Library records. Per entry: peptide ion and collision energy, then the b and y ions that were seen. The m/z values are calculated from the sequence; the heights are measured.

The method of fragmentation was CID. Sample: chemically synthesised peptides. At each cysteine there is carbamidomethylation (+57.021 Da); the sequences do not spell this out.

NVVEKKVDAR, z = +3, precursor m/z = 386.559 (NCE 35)
[175.12] 0.01 y1
[181.10] 0.01 y3^2+
[214.12] 0.12 b2
[230.63] 0.01 y4^2+
[246.16] 0.26 y2
[294.68] 0.02 y5^2+
[313.19] 0.03 b3
[349.71] 0.01 b6^2+
[358.72] 0.19 y6^2+
[361.18] 0.06 y3
[399.25] 0.01 b7^2+
[423.25] 0.06 y7^2+
[442.23] 0.03 b4
[456.76] 0.13 b8^2+
[460.25] 0.05 y4
[472.78] 1.00 y8^2+
[492.28] 0.01 b9^2+
[522.31] 0.04 y9^2+
[570.32] 0.01 b5
[588.35] 0.02 y5
[698.42] 0.01 b6
[716.44] 0.01 y6
[797.49] 0.01 b7
[845.48] 0.01 y7

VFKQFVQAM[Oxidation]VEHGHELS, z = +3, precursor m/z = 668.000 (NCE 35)
[188.12] 0.01 b3^2+
[219.13] 0.06 y2
[243.12] 0.06 y4^2+
[247.14] 0.04 b2
[252.15] 0.01 b4^2+
[340.16] 0.03 y6^2+
[348.18] 0.03 y3
[375.22] 0.06 b6^2+
[375.24] 0.06 b3
[439.25] 0.04 b7^2+
[454.22] 0.03 y8^2+
[485.24] 0.08 y4
[503.30] 0.16 b4
[542.26] 0.09 y5
[548.29] 0.08 b9^2+
[563.25] 0.13 y10^2+
[597.82] 0.08 b10^2+
[627.28] 0.19 y11^2+
[650.37] 1.00 b5
[662.34] 0.02 b11^2+
[676.82] 0.01 y12^2+
[679.32] 0.05 y6
[730.87] 0.04 b12^2+
[749.43] 0.05 b6
[750.35] 0.21 y13^2+
[759.38] 0.03 b13^2+
[808.36] 0.05 y7
[814.38] 0.29 y14^2+
[827.91] 0.22 b14^2+
[877.49] 0.05 b7
[878.43] 0.46 y15^2+
[892.43] 0.42 b15^2+
[907.43] 0.08 y8
[948.53] 0.06 b8
[948.97] 0.06 b16^2+
[951.96] 0.04 y16^2+
[1054.46] 0.03 y9
[1095.57] 0.01 b9
[1125.50] 0.03 y10
[1194.63] 0.01 b10
[1253.56] 0.01 y11
[1352.63] 0.01 y12
[1499.69] 0.01 y13
[1517.76] 0.01 b13

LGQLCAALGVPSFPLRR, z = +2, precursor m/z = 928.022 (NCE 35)
[299.17] 0.14 b3
[331.22] 0.04 y2
[412.26] 0.13 b4
[444.30] 0.01 y3
[486.29] 0.10 y8^2+
[541.36] 0.18 y4
[571.35] 0.12 y10^2+
[572.29] 0.14 b5
[642.38] 0.27 y12^2+
[643.32] 0.15 b6
[688.43] 0.09 y5
[714.36] 0.38 b7
[722.40] 0.25 y13^2+
[775.46] 0.11 y6
[778.94] 0.32 y14^2+
[827.44] 0.20 b8
[842.97] 0.22 y15^2+
[871.48] 0.21 y16^2+
[872.51] 1.00 y7
[884.47] 0.46 b9
[971.58] 0.08 y8
[983.53] 0.27 b10
[1028.60] 0.21 y9
[1080.59] 0.03 b11
[1141.68] 0.28 y10
[1167.62] 0.03 b12
[1212.72] 0.15 y11
[1283.76] 0.06 y12
[1314.69] 0.07 b13
[1411.74] 0.01 b14
[1443.79] 0.09 y13
[1556.87] 0.01 y14
[1680.93] 0.60 b16